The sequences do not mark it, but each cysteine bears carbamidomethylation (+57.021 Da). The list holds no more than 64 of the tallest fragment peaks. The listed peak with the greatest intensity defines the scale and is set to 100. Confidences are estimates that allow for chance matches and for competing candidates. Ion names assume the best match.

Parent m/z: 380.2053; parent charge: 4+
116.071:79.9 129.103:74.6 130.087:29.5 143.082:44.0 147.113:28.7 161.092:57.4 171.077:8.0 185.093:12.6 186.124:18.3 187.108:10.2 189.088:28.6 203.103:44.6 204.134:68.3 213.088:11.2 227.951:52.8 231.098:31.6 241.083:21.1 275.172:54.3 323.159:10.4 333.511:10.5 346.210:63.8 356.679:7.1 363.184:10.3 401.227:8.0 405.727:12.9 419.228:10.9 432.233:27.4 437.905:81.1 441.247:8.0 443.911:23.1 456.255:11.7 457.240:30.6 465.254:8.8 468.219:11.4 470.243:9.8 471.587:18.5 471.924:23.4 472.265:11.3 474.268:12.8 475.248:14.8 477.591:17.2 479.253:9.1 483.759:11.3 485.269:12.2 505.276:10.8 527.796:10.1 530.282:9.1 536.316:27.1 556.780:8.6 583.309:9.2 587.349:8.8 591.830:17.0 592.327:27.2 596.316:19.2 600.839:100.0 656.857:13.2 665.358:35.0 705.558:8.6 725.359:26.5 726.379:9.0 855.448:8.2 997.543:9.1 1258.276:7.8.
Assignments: y1-H2O = 129.103; y1-NH3 = 130.087; int AA = 143.082; y1 = 147.113; a2 = 161.092; b2-H2O = 171.077; y2-H2O = 186.124; y2-NH3 = 187.108; b2 = 189.088; int TE-CO = 203.103; y2 = 204.134; int TE-H2O = 213.088; int TE = 231.098; y3 = 275.172; y4 = 346.210; y12+++ = 443.911; y5-NH3 = 457.240; y5 = 474.268; y13+++ = 477.591; y10-NH3++ = 527.796; y10++ = 536.316; y6 = 587.349; y11-H2O++ = 591.830; y11-NH3++ = 592.327; y11++ = 600.839; y12++ = 665.358
Proposed peptides:
  STEEARKELQAAGK (confidence 0.99)
Modifications: none | Molecular formula: C62H108N20O24 | Precursor error: +5.0 ppm | Share of listed intensity explained: 58% | Cleavages seen: 10 of 13 | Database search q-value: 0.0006 | Precursor neutral mass: 1516.792 Da | Order not fixed by the main ion series: A5-E8

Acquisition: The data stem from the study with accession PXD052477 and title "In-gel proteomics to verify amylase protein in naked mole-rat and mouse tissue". The study covers Mus musculus and Heterocephalus glaber. The sample: extract: in-gel tryptic digest. Digestion was done with trypsin. The mass spectrometer used was Orbitrap Exploris 480, with HCD as the fragmentation method.